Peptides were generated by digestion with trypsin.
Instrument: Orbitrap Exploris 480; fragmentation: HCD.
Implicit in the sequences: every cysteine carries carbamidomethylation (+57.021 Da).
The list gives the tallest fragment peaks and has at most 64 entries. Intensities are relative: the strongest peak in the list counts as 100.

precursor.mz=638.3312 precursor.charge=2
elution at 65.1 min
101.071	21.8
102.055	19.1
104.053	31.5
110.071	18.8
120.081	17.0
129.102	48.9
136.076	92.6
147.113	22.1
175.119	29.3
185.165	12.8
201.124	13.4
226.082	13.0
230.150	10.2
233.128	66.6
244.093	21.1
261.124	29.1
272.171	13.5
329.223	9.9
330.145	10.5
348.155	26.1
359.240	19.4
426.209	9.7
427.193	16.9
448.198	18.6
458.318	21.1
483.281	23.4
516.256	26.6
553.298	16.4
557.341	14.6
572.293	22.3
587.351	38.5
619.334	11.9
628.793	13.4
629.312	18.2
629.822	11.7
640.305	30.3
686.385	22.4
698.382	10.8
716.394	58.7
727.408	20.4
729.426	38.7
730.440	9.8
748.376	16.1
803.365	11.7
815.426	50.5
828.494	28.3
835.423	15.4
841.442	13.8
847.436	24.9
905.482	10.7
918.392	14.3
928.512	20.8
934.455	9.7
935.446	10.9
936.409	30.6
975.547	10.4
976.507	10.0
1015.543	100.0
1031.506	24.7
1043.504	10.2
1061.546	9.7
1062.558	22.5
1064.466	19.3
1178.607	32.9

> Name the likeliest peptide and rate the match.
- PYSIEEVSVPR (almost certain)

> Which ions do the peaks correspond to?
y1 +R = 175.119, y2 +P = 272.171, y5 +VSV = 557.341, y6 +E = 686.385, y7 +E = 815.426, y8 +I = 928.512, y9 +S = 1015.543, y10 +Y = 1178.607, b2 +PY = 261.124, b3 +S = 348.155, b3-H2O = 330.145, a2 = 233.128, prec-NH3++ = 629.822, immonium E = 102.055, immonium Y = 136.076

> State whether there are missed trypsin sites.
No, none.

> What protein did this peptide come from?
RagB/SusD family nutrient uptake outer membrane protein (DWZ32_08905, A0AB37MEI8, Bacteroides intestinalis), residues 274 to 284; the same sequence is also encoded elsewhere (other genes: 1).

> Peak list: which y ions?
y1, y2, y5, y6, y7, y8, y9 and y10.